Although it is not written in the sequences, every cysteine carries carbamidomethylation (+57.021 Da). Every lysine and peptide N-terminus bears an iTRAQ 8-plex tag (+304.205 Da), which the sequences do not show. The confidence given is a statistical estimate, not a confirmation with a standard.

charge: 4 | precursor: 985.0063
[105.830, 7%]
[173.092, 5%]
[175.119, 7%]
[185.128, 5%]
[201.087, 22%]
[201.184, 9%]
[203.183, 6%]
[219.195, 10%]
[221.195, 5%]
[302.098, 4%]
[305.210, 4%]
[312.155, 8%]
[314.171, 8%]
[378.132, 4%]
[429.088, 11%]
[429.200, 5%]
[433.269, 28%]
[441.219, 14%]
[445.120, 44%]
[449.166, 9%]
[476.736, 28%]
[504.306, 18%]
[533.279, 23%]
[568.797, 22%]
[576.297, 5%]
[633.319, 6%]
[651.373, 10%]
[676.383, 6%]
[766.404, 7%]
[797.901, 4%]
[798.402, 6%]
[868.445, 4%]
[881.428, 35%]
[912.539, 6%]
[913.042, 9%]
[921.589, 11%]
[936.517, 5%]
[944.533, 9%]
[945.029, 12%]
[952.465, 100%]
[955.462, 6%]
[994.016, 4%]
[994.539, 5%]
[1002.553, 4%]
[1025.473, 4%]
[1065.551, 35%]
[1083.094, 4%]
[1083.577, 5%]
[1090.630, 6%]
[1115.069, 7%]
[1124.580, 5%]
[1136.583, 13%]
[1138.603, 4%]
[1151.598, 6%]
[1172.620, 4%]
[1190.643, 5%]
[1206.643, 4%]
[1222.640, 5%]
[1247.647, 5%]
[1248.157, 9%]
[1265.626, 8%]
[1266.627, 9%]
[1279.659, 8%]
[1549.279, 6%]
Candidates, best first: {"QAFDDAIAELDTLNEDSYKDSTLIMQLLR": "probable"}
PTMs: only the fixed ones
Molecular formula: C158[13C]14H278N42[15N]2O58S
Calculated monoisotopic mass: 3936.0288 Da
Precursor error: -8.3 ppm
Intensity explained: 49%
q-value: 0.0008
Measured neutral mass: 3935.996 Da
Interpreted peaks: 173.092 = internal AE-CO; 175.119 = y1; 185.128 = internal AI; 201.087 = internal AE; 302.098 = internal DDA; 305.210 = tag ion; 314.171 = internal IAE; 378.132 = internal FDD; 429.200 = internal AELD; 433.269 = b1; 449.166 = internal AFDD; 504.306 = b2; 651.373 = b3; 766.404 = b4; 881.428 = b5; 936.517 = y13++; 952.465 = b6; 1065.551 = b7; 1136.583 = b8; 1172.620 = y10-NH3; 1222.640 = y18++; 1265.626 = b9; 1266.627 = b9 isotope

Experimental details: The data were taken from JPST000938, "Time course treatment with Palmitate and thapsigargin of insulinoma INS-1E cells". The sample analysed here came from Rattus rattus. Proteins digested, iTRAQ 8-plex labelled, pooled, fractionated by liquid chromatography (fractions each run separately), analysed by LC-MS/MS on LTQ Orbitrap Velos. Recorded for this sample: material: INS-1E insulinoma cells; strain: INS-1E. Protein digestion was performed with trypsin. Fragmentation by HCD; spectra measured on LTQ Orbitrap Velos.